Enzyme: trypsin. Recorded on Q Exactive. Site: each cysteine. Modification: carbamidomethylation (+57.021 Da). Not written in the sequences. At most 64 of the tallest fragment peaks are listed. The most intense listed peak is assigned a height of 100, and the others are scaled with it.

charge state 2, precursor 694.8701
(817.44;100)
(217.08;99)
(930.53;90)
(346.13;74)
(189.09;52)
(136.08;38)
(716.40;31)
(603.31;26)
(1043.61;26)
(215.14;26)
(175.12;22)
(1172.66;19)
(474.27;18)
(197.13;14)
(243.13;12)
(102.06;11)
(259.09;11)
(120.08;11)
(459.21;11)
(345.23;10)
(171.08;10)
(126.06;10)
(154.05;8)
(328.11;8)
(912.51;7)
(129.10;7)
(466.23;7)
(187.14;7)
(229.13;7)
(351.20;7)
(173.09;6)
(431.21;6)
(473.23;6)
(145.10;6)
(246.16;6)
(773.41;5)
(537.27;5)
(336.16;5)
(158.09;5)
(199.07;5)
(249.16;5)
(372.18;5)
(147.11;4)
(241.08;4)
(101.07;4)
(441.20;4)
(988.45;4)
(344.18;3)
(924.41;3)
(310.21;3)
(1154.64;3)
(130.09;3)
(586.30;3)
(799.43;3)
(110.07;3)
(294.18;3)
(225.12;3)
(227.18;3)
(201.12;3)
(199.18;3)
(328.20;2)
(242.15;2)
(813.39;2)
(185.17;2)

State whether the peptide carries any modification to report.
No reportable modification.

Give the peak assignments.
175.12 y1 +R
246.16 y2 +A
345.23 y3 +V
474.27 y4 +E
603.31 y5 +E
716.40 y6 +I
817.44 y7 +T
930.53 y8 +L
1043.61 y9 +I
1172.66 y10 +E
217.08 b2 +SE
346.13 b3 +E
459.21 b4 +I
158.09 y1-NH3
229.13 y2-NH3
328.20 y3-NH3
799.43 y7-H2O
912.51 y8-H2O
1154.64 y10-H2O
199.07 b2-H2O
328.11 b3-H2O
441.20 b4-H2O
189.09 a2
431.21 a4
187.14 int LT-CO
197.13 int LT-H2O
199.18 int IL-CO
215.14 int LT
225.12 int EI-H2O
227.18 int IL
241.08 int EE-H2O
243.13 int EI
259.09 int EE
344.18 int TIE
372.18 int EEI
473.23 int TIEE
102.06 Imm-E

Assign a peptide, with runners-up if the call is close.
1. SEEILTIEEVAR | high
Probably mixed in: TAYIQFEADGFK (2+, m/z 695.34): y1 147.11, b2 173.09, y2 294.18, b3 336.16, y3 351.20, y4 466.23, y5 537.27, y7 813.39